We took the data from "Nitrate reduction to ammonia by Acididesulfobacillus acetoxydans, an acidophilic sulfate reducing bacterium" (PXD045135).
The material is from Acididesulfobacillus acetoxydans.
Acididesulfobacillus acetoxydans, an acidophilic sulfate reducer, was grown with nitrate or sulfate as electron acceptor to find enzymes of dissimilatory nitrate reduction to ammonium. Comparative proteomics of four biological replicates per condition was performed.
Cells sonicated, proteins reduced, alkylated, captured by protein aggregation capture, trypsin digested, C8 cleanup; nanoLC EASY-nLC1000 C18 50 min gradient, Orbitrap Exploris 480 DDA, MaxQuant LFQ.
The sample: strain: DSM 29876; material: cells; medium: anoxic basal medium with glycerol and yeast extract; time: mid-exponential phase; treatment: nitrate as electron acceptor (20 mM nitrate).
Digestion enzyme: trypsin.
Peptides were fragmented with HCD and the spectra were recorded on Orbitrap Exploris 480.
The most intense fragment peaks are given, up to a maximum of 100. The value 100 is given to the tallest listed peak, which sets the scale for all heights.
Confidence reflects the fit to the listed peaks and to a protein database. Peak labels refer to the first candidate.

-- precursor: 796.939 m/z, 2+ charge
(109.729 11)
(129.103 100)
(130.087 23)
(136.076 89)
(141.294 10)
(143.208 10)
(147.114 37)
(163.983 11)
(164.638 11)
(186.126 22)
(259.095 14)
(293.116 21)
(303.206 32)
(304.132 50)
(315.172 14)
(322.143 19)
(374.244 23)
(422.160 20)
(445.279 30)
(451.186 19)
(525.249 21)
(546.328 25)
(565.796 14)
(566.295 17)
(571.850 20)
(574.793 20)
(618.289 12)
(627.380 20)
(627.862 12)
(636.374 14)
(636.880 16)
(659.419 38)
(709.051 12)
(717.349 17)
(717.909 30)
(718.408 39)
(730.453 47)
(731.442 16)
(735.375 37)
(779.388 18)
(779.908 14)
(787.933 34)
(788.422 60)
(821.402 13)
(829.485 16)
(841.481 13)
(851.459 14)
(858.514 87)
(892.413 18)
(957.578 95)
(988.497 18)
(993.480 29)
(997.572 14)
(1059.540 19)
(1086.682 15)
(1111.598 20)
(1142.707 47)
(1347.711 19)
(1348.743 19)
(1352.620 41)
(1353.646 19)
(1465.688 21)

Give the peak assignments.
147.11 is y1 +K; 303.21 is y3 +GV; 374.24 is y4 +A; 445.28 is y5 +A; 546.33 is y6 +T; 659.42 is y7 +L; 730.45 is y8 +A; 858.51 is y9 +Q; 957.58 is y10 +V; 1142.71 is y12 +GK; 571.85 is y12^2; 636.37 is y13^2 +E; 717.91 is y14^2 +Y; 322.14 is b3 +GTY; 451.19 is b4 +E; 735.38 is b7 +GKV; 574.79 is b11^2; 1347.71 is b14 +AAG; 129.10 is y1-18; 130.09 is y1-17; 841.48 is y9-17; 627.38 is y13-18^2; 627.86 is y13-17^2; 304.13 is b3-18; 618.29 is b6-18; 717.35 is b7-18; 565.80 is b11-18^2; 566.30 is b11-17^2; 787.93 is parent-18^2; 788.42 is parent-17^2; 186.13 is int(GK); 293.12 is int(YE); 315.17 is int(EGK); 136.08 is Y immonium; 636.88 is y13^2 13C; 718.41 is y14^2 13C

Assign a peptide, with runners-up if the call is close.
#1 GTYEGKVQALTAAGVK - secure

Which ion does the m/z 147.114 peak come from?
m/z 147.114, ion y1, the last residue (K), charge 1+.

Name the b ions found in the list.
b3, b4, b7, b11 and b14.

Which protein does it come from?
Succinate--CoA ligase [ADP-forming] subunit alpha (sucD, A0A8S0VX09), residues 256 to 271.